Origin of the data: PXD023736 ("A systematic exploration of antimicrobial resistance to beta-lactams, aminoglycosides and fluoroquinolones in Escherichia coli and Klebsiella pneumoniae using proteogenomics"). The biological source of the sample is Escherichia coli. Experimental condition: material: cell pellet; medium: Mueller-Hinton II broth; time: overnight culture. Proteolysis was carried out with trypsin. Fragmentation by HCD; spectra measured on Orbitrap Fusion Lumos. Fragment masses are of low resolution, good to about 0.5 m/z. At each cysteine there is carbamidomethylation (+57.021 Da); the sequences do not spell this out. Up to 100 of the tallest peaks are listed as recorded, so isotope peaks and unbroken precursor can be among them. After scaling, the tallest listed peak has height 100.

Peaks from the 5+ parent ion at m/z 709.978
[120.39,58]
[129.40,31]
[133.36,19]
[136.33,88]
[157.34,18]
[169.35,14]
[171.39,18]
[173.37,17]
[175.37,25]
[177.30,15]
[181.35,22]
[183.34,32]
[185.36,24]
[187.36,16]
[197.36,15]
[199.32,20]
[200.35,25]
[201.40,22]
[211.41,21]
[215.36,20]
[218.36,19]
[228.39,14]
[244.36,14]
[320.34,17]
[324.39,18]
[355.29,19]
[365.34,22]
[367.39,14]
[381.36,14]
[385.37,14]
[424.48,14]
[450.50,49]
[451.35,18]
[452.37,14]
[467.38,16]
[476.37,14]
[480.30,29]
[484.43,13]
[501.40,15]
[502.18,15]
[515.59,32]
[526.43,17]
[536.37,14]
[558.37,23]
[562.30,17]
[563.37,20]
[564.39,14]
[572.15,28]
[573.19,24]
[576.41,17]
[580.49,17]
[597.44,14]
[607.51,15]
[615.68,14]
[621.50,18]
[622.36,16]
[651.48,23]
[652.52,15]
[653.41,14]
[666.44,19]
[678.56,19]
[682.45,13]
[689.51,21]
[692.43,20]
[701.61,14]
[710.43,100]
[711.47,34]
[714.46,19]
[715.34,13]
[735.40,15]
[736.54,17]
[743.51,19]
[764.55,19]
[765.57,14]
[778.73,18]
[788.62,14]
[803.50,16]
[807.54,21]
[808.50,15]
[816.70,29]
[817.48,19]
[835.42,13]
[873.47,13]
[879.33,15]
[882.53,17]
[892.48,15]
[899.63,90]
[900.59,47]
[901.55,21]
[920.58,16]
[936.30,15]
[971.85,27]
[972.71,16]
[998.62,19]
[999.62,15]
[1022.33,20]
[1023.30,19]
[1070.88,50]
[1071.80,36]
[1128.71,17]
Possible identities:
* LAQGPIALYCGFDPTADSLHLGHLVPLLCLKR [99%]
Modified residues: only the fixed ones
Chemical formula: C161H257N43O43S2
Theoretical neutral mass: 3544.8687 Da
Organism: Escherichia coli
Observed mass: 3544.854 Da
Fragment ions: 120.39: imm. F, 136.33: imm. Y, 175.37: y1+, 185.36: b2+, 450.50: y7++ or b5-NH3+, 467.38: b5+, 576.41: y4+, 580.49: b6+, 651.48: b7+, 689.51: y5+, 764.55: b8+, 899.63: y7+, 900.59: y7+ M+1, 936.30: y16++, 971.85: y17++, 998.62: y8+, 999.62: y8+ M+1, 1022.33: y18++, 1070.88: y19++